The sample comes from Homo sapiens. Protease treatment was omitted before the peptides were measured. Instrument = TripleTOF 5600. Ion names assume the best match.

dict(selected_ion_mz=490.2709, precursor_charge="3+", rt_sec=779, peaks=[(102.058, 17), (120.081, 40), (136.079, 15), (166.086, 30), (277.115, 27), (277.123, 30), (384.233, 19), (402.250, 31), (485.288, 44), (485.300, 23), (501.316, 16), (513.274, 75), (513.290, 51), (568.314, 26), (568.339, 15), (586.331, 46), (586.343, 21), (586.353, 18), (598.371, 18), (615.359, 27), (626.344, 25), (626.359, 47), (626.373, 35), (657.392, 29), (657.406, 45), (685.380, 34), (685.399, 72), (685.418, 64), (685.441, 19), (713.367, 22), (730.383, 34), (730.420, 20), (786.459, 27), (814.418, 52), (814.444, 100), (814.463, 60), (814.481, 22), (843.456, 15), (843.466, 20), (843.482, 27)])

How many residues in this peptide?
Residues: 12.

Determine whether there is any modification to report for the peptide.
Modifications to report: none.

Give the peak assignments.
513.274 = b4, 626.359 = b5, 485.288 = a4, 120.081 = b2-NH3 2+, 730.383 = y6, 402.250 = y3, 615.359 = y5, 713.367 = y6-NH3, 843.466 = y7, 384.233 = b3, 598.371 = a5, 102.058 = Imm-E, 501.316 = y4

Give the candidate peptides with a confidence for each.
RVQEILDNVQVR
Chance of being right: 0.90

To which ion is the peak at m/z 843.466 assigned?
The ion y7 accounts for m/z 843.466: the last 7 residues (LDNVQVR), charge 1+.

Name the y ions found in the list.
y3, y4, y5, y6 and y7.